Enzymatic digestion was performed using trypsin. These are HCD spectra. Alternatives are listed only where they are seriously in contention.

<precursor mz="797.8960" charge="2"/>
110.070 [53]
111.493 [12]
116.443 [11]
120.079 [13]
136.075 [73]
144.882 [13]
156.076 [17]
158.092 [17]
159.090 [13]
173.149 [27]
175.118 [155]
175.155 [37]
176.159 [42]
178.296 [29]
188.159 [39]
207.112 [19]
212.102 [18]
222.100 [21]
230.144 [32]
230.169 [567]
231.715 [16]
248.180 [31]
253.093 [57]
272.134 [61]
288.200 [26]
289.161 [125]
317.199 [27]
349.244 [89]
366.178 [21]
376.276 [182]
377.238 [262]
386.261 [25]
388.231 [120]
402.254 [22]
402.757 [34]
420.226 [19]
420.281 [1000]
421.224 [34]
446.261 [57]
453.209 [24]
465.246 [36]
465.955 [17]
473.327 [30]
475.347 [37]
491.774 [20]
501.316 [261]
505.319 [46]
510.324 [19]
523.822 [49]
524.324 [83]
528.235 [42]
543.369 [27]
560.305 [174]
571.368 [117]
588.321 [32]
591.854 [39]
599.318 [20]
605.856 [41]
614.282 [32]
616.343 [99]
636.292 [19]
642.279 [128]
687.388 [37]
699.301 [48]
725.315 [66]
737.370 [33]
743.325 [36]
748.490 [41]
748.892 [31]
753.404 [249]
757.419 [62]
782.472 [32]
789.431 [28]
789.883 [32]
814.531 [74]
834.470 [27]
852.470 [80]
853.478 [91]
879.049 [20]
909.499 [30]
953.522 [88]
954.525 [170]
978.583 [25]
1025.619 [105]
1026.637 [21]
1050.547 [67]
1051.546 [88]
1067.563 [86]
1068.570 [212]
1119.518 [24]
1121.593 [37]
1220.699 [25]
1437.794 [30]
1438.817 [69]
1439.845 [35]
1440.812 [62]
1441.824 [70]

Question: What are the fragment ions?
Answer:
* 175.118 = y1 +R
* 289.161 = y2 +N
* 388.231 = y3 +V
* 501.316 = y4 +I
* 616.343 = y5 +D
* 753.404 = y6 +H
* 852.470 = y7 +V
* 953.522 = y8 +T
* 1067.563 = y9 +N
* 377.238 = b1 +(tmt)-F
* 528.235 = b2 +C(triox)
* 642.279 = b3 +N
* 743.325 = b4 +T
* 158.092 = y1-NH3
* 272.134 = y2-NH3
* 599.318 = y5-NH3
* 834.470 = y7-H2O
* 1050.547 = y9-NH3
* 725.315 = b4-H2O
* 349.244 = a1
* 614.282 = a3
* 366.178 = HDI internal
* 453.209 = TVHD internal
* 465.246 = VHDI internal
* 110.070 = Imm-H
* 120.079 = Imm-F
* 230.169 = intact tag

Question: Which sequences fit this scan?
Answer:
* (tmt)-FC(triox)NTVHDIVNR [90%]

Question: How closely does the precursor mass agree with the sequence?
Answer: Theory gives m/z 797.8959; the error is then +0.1 ppm.